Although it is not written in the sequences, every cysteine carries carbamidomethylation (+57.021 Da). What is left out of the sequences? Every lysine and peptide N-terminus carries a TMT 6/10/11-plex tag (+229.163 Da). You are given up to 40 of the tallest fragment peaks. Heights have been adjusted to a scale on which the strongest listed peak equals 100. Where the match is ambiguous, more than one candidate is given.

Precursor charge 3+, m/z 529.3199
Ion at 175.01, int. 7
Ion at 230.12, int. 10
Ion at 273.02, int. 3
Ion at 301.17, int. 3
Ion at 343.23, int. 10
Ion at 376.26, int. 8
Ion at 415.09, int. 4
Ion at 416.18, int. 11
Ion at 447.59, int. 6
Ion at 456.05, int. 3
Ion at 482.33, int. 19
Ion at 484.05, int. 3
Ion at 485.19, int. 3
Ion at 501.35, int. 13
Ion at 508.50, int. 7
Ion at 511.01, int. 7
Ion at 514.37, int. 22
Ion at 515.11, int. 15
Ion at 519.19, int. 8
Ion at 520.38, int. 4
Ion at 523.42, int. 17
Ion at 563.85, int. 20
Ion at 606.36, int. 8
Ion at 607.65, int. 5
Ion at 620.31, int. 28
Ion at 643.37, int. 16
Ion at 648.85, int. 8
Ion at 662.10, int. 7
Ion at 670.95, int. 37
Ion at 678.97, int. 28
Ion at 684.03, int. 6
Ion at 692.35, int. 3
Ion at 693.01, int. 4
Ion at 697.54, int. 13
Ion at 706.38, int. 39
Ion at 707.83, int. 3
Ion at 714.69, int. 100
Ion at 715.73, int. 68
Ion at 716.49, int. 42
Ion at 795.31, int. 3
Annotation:
ion	m/z
y1	175.01
y9++	643.37
b1	301.17
b3	519.19
b4	606.36
b5++	482.33
b6++	563.85
b7++	620.31
b8++	670.95
b9++	706.38
b3-H2O	501.35
b9-H2O++	697.54
a1	273.02
precursor-H2O+++	523.42
First choice: AAFSKYLTAR (99%)
Mods: only the fixed ones | Formula: C68[13C]8H122N16[15N]2O18 | Monoisotopic mass: 1584.9394 Da | Precursor mass error: -0.9 ppm | Backbone bonds with an ion: 8 of 9 | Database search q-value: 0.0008 | Measured neutral mass: 1584.938 Da

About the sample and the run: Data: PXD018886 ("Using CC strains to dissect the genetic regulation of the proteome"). Derived from Mus musculus. Peptides were produced with trypsin as the protease. Spectra were recorded on Orbitrap Fusion Lumos using CID fragmentation. The fragment scans are low resolution (about ±0.5 m/z).